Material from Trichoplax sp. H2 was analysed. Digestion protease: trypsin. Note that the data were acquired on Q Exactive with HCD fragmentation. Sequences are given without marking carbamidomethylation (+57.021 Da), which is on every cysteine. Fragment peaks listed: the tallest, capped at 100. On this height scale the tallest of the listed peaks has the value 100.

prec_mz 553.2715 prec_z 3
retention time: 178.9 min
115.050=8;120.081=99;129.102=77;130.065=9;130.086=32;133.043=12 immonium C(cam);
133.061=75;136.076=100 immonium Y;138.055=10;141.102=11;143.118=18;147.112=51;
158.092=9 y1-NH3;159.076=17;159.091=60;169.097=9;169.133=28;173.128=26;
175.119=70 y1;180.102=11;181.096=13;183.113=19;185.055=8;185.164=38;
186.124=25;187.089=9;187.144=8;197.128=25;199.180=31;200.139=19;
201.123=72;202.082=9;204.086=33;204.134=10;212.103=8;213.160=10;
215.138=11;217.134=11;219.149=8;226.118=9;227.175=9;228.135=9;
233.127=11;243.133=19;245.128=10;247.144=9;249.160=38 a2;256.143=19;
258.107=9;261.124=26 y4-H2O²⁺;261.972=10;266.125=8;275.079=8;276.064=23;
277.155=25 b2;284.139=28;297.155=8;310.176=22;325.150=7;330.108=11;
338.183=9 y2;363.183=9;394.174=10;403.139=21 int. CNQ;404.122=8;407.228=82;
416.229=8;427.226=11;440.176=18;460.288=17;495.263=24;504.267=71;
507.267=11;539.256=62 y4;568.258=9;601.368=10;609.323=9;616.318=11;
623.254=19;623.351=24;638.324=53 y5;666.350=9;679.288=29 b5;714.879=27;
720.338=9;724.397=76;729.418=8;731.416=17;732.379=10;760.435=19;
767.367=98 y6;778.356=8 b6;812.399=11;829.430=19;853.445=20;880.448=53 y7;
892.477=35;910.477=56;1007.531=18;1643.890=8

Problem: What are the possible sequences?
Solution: YLCNQVIEVSNYR
Probability: 99%

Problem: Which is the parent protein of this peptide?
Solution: Nucleolar protein 58 (TRIADDRAFT_30778, B3S885, Trichoplax adhaerens), residues 257 to 269.

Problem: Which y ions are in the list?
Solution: y1, y2, y4, y5, y6 and y7.

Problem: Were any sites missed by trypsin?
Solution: Zero.

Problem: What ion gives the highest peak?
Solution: The peak at m/z 136.076 is immonium Y: the immonium ion of tyrosine.